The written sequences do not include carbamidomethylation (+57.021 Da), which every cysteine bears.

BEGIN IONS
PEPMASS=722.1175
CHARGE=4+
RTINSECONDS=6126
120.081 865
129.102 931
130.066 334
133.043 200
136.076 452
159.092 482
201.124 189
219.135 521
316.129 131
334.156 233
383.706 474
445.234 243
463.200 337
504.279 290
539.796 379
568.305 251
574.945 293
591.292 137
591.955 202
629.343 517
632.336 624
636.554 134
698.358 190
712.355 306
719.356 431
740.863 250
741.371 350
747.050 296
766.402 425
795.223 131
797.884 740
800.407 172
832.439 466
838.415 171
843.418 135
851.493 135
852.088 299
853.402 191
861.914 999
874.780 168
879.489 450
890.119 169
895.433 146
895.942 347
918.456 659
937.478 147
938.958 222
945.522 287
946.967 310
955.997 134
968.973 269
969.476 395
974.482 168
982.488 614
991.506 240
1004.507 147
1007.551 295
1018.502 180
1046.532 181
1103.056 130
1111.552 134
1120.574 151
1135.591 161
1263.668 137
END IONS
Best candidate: MREIVHLQAGQCGNQIGAKFWEIIS (50%); else MREIVHIQAGQCGNQIGAKFWEIIS (50%)
The I/L forms fit the peaks equally well.
Neutral mass: 2884.441 Da
Annotated peaks under the best match:
m/z 120.081: F immonium
m/z 133.043: C(cam) immonium
m/z 159.092: W immonium
m/z 201.124: y2-H2O
m/z 219.135: y2
m/z 316.129: int. WE
m/z 334.156: int. FW
m/z 383.706: b6^2
m/z 463.200: int. FWE
m/z 504.279: b8^2
m/z 539.796: b9^2
m/z 568.305: b10^2
m/z 574.945: b15^3
m/z 591.292: int. KFWE
m/z 629.343: b5
m/z 632.336: b11^2
m/z 712.355: b12^2
m/z 740.863: b13^2
m/z 741.371: b13^2 iso1
m/z 747.050: b20^3
m/z 766.402: b6
m/z 797.884: b14^2
m/z 851.493: a7
m/z 852.088: b22^3
m/z 853.402: b15-NH3^2
m/z 861.914: b15^2
m/z 879.489: b7
m/z 895.433: y16-H2O^2
m/z 918.456: b16^2
m/z 946.967: b17^2
m/z 982.488: b18^2
m/z 1007.551: b8
m/z 1046.532: b19^2
m/z 1111.552: b20-NH3^2
m/z 1263.668: b11

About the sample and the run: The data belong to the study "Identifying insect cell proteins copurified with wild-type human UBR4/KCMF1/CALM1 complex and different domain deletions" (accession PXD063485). Species sampled: Trichoplusia ni. The sample: strain: High Five cells; material: purified recombinant human UBR4/KCMF1/CALM1 complex with copurified insect proteins; extract: HisTrap affinity and size-exclusion purification. Protease for the digest: Asp-N. The instrument was Orbitrap Exploris 480, and the fragmentation method was HCD.